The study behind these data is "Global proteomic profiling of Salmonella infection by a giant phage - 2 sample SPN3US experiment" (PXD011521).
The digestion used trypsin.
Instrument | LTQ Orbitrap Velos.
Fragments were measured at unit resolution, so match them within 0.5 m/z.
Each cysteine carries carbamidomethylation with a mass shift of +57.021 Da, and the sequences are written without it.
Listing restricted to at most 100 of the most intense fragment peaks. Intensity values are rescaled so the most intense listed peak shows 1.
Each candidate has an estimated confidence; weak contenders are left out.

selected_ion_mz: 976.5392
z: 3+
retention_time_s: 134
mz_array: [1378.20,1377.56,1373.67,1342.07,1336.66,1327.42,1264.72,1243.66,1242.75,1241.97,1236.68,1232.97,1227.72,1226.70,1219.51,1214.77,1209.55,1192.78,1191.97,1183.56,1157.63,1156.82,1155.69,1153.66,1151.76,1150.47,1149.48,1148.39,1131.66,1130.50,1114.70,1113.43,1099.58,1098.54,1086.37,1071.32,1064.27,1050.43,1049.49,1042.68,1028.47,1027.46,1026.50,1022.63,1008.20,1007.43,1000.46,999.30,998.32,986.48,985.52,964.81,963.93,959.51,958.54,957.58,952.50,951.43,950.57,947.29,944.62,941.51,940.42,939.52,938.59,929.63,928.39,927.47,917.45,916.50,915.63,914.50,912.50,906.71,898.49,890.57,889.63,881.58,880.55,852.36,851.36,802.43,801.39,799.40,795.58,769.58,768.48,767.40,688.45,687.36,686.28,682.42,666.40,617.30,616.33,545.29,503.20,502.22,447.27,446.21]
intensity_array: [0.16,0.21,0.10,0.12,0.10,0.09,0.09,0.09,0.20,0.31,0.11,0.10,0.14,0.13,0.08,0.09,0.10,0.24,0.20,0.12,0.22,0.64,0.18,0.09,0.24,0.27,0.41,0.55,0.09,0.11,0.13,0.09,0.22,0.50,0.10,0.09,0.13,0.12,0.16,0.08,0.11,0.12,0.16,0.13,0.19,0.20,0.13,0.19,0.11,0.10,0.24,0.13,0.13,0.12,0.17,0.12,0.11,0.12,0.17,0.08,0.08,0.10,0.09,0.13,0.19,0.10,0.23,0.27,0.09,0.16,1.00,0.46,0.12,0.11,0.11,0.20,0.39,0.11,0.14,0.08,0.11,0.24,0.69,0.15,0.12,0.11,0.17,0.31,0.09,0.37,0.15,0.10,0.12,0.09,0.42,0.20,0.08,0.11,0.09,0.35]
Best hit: IGTITTLINDIAFQTNILALNAAVEAAR
Certainty: very high, 99%
Mods: none; Formula: C130H219N35O41; Calculated monoisotopic mass: 2926.6128 Da; Precursor mass error: -5.8 ppm
Annotation:
- 446.21: y4
- 447.27: y4 iso1
- 545.29: y5
- 616.33: y6
- 617.30: y6 iso1
- 682.42: b7-H2O
- 687.36: y7
- 688.45: y7 iso1
- 801.39: y8
- 802.43: y8 iso1
- 851.36: y16^2+
- 914.50: y9
- 915.63: b17^2+
- 927.47: b9
- 985.52: y10
- 986.48: y10 iso1
- 1064.27: b20^2+
- 1098.54: y11
- 1099.58: y11 iso1
- 1114.70: y21^2+
- 1155.69: b11
- 1156.82: b22^2+
- 1226.70: b12
- 1241.97: b24^2+
- 1373.67: b13